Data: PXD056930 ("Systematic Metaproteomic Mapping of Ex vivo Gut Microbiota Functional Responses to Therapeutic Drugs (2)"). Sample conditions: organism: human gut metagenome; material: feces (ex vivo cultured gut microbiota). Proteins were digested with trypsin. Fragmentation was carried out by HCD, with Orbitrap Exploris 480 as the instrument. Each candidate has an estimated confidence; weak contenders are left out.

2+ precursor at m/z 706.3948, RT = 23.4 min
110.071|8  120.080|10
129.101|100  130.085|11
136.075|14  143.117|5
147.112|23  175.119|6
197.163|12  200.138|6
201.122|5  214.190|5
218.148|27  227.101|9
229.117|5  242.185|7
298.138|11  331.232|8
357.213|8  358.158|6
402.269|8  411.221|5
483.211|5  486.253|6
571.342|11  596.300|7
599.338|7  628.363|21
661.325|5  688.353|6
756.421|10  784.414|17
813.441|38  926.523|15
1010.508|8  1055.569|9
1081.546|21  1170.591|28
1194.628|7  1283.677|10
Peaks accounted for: y1-H2O at 129.10, y1-NH3 at 130.09, y1 at 147.11, y2-H2O at 200.14, y2-NH3 at 201.12, a2 at 214.19, y2 at 218.15, internal PE at 227.10, internal ID at 229.12, b2 at 242.19, internal APE at 298.14, y3 at 331.23, b3 at 357.21, internal IDE at 358.16, y4 at 402.27, internal PEAI at 411.22, b4 at 486.25, a5 at 571.34, b5 at 599.34, y6 at 628.36, y8 at 756.42, b8 at 784.41, y9 at 813.44, y10 at 926.52, b10 at 1010.51, y11 at 1055.57, b11 at 1081.55, y12 at 1170.59, b12 at 1194.63, y13 at 1283.68
Rank 1: KIDEIGGAPEAIAK
Estimated confidence: 99%
Mods: none | Molecular formula: C62H106N16O21 | Cleavages seen: 11 of 13 | Observed mass: 1410.775 Da | Stretches of unproven order: G7-A8, P9-E10